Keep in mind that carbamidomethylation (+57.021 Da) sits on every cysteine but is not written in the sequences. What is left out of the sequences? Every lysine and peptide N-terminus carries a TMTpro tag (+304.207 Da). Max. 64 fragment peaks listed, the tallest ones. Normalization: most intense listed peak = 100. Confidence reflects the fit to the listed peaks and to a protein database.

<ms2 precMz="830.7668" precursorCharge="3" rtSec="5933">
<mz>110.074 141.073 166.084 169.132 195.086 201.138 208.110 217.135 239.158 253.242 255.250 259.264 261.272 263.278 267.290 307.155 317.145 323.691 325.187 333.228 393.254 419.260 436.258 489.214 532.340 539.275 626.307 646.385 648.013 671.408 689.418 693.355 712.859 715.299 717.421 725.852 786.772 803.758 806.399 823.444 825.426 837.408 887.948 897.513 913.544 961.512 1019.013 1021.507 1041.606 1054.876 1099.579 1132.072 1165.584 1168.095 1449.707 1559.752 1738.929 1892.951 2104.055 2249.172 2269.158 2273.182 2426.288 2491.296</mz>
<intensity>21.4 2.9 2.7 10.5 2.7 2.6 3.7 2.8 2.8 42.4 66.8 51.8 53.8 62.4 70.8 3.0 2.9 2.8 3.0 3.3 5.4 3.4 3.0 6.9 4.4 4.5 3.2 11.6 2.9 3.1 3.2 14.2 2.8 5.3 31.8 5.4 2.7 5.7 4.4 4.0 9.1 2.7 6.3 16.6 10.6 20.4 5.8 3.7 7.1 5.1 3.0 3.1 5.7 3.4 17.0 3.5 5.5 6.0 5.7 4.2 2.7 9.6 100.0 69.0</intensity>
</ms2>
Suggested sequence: NLNAPVQPFEDPEHM[Oxidation]K [very strong]
PTMs: oxidation on M15; Formula: C98[13C]14H174N24[15N]4O33S; Calculated monoisotopic mass: 2489.2870 Da; Precursor error: -3.4 ppm; Share of listed intensity explained: 18%; Precursor neutral mass: 2489.279 Da
Annotation: 961.512 y5, 1449.707 y9, 419.260 b1, 532.340 b2, 646.385 b3, 717.421 b4, 913.544 b6, 1041.606 b7, 1892.951 b14, 897.513 y5-CH4SO, 1559.752 y10-H2O, 110.074 immonium H

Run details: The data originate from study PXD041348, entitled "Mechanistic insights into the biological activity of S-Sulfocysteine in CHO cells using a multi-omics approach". Origin (species): Cricetulus griseus. Recorded for this sample: run type: fraction series; strain: CHO-K1 GS; material: cells; extract: tryptic peptides, high pH reversed-phase fraction; fraction: fraction 2. Digestion of the proteins employed trypsin. MS instrument: timsTOF Pro.